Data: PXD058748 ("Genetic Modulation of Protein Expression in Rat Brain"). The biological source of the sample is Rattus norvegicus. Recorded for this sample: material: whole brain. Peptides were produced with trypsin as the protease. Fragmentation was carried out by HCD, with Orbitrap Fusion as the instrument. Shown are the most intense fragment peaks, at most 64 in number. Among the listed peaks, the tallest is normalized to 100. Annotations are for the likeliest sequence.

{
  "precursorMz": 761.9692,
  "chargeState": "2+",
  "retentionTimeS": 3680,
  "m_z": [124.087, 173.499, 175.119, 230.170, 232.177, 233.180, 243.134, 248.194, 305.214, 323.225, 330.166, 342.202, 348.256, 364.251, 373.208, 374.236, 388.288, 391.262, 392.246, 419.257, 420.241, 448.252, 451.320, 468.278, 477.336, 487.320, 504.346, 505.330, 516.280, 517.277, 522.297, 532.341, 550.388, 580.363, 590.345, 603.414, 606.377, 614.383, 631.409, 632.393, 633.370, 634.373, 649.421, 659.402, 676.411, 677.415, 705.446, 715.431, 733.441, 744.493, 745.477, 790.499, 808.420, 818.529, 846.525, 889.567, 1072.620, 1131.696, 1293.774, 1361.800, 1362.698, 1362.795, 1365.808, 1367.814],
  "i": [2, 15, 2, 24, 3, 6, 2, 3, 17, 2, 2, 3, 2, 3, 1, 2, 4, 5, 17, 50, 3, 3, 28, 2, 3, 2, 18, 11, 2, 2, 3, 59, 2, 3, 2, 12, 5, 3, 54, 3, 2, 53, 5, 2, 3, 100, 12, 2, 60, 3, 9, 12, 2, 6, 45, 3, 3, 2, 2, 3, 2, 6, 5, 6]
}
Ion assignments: 451.320 is y1+ +K(tmtpro) | 580.363 is y2+ +E | 677.415 is y3+ +P | 790.499 is y4+ +I | 889.567 is y5+ +V | 1131.696 is y7+ +LE | 392.246 is b1+ +(tmtpro)-S | 505.330 is b2+ +L | 634.373 is b3+ +E | 733.441 is b4+ +V | 846.525 is b5+ +I | 1072.620 is b7+ +PE | 659.402 is y3-H2O+ | 487.320 is b2-H2O+ | 715.431 is b4-H2O+ | 364.251 is a1+ | 477.336 is a2+ | 606.377 is a3+ | 705.446 is a4+ | 818.529 is a5+ | 243.134 is int(LE) | 342.202 is int(LEV) | 305.214 is whole tag
Rank 1: (tmtpro)-SLEVIPEK(tmtpro), 99%
Chemical formula: C57[13C]14H121N11[15N]4O20; Calculated monoisotopic mass: 1521.9263 Da; Precursor error: -1.6 ppm; Explained intensity: 54%; Backbone bonds with an ion: 7 of 7; Source protein: Phosphoinositide phospholipase C (Plcl2, F1M324); Species: Rattus norvegicus; Precursor neutral mass: 1521.924 Da; Residues whose order the peaks leave open: none